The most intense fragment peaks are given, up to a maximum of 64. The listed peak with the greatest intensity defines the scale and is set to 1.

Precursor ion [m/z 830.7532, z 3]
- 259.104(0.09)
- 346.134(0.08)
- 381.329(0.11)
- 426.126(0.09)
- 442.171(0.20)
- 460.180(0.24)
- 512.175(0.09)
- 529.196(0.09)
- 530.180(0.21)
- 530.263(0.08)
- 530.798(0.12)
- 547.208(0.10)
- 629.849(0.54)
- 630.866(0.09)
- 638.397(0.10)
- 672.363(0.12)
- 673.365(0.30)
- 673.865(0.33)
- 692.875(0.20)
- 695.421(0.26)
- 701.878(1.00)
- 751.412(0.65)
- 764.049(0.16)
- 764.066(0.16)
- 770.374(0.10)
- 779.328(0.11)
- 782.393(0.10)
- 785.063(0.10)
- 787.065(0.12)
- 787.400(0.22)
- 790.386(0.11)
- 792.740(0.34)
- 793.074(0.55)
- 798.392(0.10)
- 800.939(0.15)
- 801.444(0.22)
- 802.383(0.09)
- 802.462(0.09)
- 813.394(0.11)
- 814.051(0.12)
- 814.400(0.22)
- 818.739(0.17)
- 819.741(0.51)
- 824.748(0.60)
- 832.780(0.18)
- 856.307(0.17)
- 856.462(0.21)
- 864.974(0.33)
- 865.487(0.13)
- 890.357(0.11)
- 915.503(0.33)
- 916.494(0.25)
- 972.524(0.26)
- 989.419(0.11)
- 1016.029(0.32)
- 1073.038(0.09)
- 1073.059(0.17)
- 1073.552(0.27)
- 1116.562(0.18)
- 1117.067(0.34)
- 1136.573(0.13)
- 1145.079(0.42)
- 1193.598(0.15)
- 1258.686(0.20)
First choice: NSGSNSNTQLVGSPTDVHGHLLQK (confidence 90%)
Calculated monoisotopic mass: 2489.2259 Da
Mass error: +4.8 ppm
Backbone bonds with an ion: 10 of 23
Stretches of unproven order: N1-S2, L10-H18, H20-K24
Fragment annotation:
- b3, 259.10
- b4, 346.13
- b5-H2O, 442.17
- b5, 460.18
- b6-H2O, 529.20
- b6-NH3, 530.18
- b6, 547.21
- y5, 638.40
- y6, 695.42
- y15++, 800.94
- y15++ iso1, 801.44
- precursor-H2O+++, 824.75
- y16-NH3++, 856.46
- y16++, 864.97
- b9, 890.36
- y17++, 915.50
- y18++, 972.52
- y19++, 1016.03
- y20++, 1073.06
- y20++ iso1, 1073.55
- y21++, 1116.56
- y21++ iso1, 1117.07
- y22-NH3++, 1136.57
- y22++, 1145.08

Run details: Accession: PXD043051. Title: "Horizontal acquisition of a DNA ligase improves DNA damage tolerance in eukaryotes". The sample was sourced from Adineta vaga. Experimental condition: material: whole animal soluble protein extract. Proteins were proteolysed with trypsin. Mass spectrometer used: timsTOF Pro.